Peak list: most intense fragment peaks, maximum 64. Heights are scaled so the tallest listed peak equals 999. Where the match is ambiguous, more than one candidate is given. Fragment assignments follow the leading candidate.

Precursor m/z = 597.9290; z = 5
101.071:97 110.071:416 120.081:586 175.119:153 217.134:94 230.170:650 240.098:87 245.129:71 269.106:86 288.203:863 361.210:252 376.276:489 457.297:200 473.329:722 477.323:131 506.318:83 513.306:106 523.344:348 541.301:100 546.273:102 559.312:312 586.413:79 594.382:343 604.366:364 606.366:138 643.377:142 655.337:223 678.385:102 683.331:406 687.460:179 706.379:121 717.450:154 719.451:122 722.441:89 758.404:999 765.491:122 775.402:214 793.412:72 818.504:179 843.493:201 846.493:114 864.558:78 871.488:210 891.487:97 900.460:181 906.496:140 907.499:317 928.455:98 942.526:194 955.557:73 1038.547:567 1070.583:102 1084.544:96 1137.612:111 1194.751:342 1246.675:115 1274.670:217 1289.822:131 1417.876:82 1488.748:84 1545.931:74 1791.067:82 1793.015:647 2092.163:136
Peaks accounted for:
376.276 y1
473.329 y2
586.413 y3
687.460 y4
818.504 y5
955.557 y6
2092.163 y16
361.210 b1
559.312 b3
706.379 b4
793.412 b5
541.301 b3-18
775.402 b5-18
678.385 a4
110.071 imm. H
120.081 imm. F
230.170 intact tag
Candidates, best first:
* [TMT6plex]-MPTFSTPGAK[TMT6plex]GEGPDVHMTLPK[TMT6plex] (high)
PTMs: a TMT 6/10/11-plex tag on the N-terminus, a TMT 6/10/11-plex tag on K10 and a TMT 6/10/11-plex tag on K22
Error: +0.5 ppm
Matched intensity: 32%
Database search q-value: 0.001
Organism: Homo sapiens
Observed mass: 2984.609 Da
Residues the ladder does not order: P2-T3, P7-V16

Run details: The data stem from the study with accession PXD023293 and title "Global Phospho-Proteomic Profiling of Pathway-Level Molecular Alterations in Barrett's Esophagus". The sample was prepared from Homo sapiens. Recorded for this sample: material: esophageal biopsy; multiplexed: Barrett's esophagus, paired adjacent normal and non-Barrett's control biopsies. Cleavage enzyme: trypsin. Acquisition was done on Q Exactive HF-X. Multiply charged fragments may be listed at their singly charged m/z, since the data were charge-deconvoluted.